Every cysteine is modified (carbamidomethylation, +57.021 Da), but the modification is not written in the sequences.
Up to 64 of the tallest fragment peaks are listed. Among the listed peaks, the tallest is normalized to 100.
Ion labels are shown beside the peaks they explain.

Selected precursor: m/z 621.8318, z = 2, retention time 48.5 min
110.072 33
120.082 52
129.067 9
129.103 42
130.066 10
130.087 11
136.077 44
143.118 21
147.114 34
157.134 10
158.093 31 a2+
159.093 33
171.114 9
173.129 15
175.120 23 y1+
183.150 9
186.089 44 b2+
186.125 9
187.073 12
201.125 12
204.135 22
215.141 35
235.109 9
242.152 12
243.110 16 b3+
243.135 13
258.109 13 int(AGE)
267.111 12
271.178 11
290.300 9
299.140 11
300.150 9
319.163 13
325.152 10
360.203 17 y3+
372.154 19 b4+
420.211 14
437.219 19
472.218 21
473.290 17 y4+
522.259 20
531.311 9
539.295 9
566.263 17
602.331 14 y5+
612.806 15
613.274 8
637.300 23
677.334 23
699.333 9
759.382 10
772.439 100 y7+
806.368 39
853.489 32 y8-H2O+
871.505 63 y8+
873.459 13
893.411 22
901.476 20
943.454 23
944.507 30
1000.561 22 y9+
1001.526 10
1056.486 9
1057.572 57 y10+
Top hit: NAGEVGIEIGQR
Confidence: secure
PTMs: none
Formula: C51H87N17O19
Precursor error: +10.2 ppm
Explained intensity: 34%
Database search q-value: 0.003

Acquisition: The protease here was trypsin. The mass spectrometer used was Orbitrap Fusion Lumos, with HCD as the fragmentation method.